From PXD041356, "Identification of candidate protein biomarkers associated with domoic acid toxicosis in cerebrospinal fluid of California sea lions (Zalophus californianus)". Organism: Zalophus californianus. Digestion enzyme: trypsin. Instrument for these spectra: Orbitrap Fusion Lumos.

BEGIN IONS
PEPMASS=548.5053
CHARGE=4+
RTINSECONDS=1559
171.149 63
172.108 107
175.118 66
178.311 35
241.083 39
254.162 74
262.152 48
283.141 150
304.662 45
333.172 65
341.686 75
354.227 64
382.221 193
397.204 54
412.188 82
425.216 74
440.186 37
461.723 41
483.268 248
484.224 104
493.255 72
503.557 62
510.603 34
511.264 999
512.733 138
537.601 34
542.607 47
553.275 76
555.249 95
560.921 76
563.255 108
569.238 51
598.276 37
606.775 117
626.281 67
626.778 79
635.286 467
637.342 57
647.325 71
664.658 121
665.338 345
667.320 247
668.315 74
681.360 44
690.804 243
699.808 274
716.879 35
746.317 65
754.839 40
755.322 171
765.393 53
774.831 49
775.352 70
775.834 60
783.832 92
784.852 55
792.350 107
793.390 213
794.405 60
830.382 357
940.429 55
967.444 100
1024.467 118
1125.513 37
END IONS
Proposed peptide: RPGAEPGQEGSTGHYNQYSR
Est. probability: 99%
PTMs: none; Elemental formula: C91H135N31O33; Calculated monoisotopic mass: 2189.9839 Da; Explained intensity: 80%; Backbone bonds with an ion: 17 of 19; Source protein: Fibronectin (FN1, A0A6J2CJR6); Location: 2427-2446; Precursor neutral mass: 2189.992 Da; Stretches of unproven order: R1-P2, G3-A4
Interpreted peaks: y1 = 175.118, b2 = 254.162, y2 = 262.152, internal PGQ = 283.141, b6^2+ = 304.662, b7^2+ = 333.172, a4 = 354.227, b4 = 382.221, b8^2+ = 397.204, y3 = 425.216, b9^2+ = 461.723, a5 = 483.268, y7^2+ = 484.224, b5-18 = 493.255, b5 = 511.264, y8^2+ = 512.733, y4 = 553.275, y15^3+ = 560.921, y9^2+ = 563.255, internal YNQY = 569.238, y10^2+ = 606.775, y11-18^2+ = 626.281, y11-17^2+ = 626.778, y11^2+ = 635.286, a7 = 637.342, b7-18 = 647.325, b7 = 665.338, y5 = 667.320, y12-18^2+ = 690.804, y12^2+ = 699.808, y13-18^2+ = 754.839, y13-17^2+ = 755.322, y14-17^2+ = 783.832, y14^2+ = 792.350, b8 = 793.390, y6 = 830.382, y7 = 967.444, y8 = 1024.467, y9 = 1125.513